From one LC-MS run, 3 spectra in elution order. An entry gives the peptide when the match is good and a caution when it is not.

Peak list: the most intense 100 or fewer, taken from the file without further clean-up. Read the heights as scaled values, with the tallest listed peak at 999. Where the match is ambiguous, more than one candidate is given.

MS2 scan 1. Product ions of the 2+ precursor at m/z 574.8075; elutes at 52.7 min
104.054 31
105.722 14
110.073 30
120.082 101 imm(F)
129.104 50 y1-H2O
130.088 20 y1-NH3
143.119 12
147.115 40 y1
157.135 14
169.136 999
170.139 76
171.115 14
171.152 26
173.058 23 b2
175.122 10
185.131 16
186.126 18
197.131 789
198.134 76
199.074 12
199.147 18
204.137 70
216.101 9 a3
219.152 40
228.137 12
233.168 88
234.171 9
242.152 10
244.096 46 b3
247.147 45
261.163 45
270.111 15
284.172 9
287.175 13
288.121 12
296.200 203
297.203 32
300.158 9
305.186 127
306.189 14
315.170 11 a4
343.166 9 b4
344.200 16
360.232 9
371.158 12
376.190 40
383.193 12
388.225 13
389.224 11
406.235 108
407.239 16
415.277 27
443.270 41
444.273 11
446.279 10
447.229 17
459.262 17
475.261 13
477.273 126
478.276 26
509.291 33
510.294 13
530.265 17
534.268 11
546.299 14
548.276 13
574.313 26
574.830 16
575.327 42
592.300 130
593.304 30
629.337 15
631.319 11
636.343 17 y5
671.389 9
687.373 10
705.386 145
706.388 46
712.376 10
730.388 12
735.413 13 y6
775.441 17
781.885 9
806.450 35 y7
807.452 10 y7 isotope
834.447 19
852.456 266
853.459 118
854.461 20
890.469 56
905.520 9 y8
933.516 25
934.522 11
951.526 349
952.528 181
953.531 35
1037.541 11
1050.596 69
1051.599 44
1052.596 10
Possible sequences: {"N[+0.9840]GAVAVFNLDK": "80%", "something else": "20%"}

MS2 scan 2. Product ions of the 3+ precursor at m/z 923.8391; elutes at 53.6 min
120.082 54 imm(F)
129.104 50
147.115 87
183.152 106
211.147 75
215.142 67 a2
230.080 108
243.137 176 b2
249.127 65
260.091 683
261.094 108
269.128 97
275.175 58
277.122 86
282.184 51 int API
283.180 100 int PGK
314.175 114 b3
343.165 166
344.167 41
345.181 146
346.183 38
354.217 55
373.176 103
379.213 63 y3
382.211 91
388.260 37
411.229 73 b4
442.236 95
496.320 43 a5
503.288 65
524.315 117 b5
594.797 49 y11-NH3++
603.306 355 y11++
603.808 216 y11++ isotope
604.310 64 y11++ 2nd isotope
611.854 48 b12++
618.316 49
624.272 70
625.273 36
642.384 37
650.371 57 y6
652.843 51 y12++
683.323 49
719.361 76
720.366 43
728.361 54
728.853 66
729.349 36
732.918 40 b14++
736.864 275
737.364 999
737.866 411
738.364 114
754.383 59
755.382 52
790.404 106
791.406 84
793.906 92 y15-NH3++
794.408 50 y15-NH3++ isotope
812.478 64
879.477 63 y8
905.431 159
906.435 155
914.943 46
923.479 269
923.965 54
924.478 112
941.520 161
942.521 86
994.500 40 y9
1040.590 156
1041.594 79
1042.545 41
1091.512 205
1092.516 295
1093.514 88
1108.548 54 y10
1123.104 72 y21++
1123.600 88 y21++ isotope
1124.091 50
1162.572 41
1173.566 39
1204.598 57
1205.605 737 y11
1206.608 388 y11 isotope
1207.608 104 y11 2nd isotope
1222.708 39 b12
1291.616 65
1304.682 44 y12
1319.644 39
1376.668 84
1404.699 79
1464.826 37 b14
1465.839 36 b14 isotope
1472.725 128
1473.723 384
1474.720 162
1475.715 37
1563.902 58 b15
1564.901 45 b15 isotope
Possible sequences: {"IEAPIPGKPYVGIEVPNDTQATVGFR at M+1": "99%"}
Mods: none | Calculated mass: 2767.4545 Da | Matched intensity: 31%

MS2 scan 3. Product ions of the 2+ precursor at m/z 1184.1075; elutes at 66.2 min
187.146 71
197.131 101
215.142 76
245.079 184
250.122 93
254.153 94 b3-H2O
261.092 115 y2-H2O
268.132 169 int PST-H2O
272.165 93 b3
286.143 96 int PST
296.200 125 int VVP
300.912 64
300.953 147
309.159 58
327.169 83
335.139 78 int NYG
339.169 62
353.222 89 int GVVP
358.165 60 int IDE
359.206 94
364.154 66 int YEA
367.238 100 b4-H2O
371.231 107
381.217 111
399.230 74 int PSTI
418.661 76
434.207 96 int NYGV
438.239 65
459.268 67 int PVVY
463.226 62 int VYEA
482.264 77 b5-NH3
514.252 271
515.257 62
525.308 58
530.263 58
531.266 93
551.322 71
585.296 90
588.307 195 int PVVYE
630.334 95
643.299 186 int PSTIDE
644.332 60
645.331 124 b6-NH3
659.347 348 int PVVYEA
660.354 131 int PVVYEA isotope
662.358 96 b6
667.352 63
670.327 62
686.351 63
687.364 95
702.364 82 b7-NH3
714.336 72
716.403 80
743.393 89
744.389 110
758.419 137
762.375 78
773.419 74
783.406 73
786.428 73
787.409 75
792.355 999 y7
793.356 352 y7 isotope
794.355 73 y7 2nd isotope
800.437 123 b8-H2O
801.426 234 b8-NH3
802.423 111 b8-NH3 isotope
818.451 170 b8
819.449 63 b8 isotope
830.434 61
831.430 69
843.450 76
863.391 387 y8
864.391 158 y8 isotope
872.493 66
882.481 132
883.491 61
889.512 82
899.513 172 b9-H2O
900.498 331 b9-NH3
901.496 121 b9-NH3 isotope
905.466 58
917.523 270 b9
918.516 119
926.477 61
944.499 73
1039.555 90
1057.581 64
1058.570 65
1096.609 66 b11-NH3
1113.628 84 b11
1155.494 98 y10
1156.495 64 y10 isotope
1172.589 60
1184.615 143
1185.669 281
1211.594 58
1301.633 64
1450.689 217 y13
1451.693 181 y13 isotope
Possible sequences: {"GLTLNYGVVPVVYEAPSTIDEM": "90%"}
Mods: none | Calculated mass: 2366.1716 Da | Matched intensity: 58%

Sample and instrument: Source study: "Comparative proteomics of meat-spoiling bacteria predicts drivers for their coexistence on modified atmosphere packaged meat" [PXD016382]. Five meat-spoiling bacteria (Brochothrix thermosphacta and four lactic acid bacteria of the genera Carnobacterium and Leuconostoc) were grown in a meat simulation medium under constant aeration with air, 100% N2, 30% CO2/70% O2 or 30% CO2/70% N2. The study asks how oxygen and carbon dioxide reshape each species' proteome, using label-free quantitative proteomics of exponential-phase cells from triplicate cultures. Conditions of this sample: material: bacterial cells; medium: meat simulation medium; time: exponential growth phase. Cleaved with trypsin. MS instrument: Q Exactive HF-X | fragmentation: HCD.